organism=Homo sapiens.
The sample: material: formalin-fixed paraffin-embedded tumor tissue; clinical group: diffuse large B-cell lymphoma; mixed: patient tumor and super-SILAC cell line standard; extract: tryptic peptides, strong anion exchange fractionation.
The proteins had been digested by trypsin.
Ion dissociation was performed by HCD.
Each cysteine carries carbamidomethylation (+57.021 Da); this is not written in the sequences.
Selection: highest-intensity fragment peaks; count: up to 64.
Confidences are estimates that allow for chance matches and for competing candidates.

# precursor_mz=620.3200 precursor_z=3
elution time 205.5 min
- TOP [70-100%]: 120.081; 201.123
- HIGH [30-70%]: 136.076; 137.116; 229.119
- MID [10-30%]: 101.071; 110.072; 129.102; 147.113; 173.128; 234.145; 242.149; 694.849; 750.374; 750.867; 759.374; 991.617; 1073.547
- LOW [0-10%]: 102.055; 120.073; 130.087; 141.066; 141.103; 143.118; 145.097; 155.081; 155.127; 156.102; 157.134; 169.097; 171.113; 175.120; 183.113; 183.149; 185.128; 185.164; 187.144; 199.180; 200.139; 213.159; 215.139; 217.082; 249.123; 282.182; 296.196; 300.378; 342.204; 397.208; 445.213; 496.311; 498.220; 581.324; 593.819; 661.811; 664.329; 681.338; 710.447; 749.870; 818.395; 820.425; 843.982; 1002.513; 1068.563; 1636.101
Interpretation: DLIQ(deam)SDIAALHHFYSK
ID confidence: probable
Competing matches: DLIQSDIAALHHFYSK isolated at M+1 [outside chance]
A deamidated peptide is hard to tell from a heavier isotope of the unmodified one.
PTMs: deamidation on Q4
Monoisotopic mass: 1857.9261 Da
Mass error: +6.5 ppm
Intensity explained: 62%
Bond coverage: 11 of 15
Source protein: N-lysine methyltransferase SMYD2 (SMYD2, Q9NRG4)
Protein positions: 147-162
Organism: Homo sapiens
Observed mass: 1857.938 Da
Fragment assignments (top candidate): 147.113 y1 +K, 234.145 y2 +S, 397.208 y3 +Y, 681.338 y5 +HF, 818.395 y6 +H, 1002.513 y8 +AL, 1073.547 y9 +A, 593.819 y10²⁺ +I, 694.849 y12²⁺ +SD, 759.374 y13²⁺ +Q(deam), 229.119 b2 +DL, 342.204 b3 +I, 129.102 y1-H2O, 130.087 y1-NH3, 750.374 y13-H2O²⁺, 750.867 y13-NH3²⁺, 201.123 a2, 157.134 internal IA-CO, 185.128 internal IA, 217.082 internal Q(deam)S, 110.072 immonium H, 120.081 immonium F, 136.076 immonium Y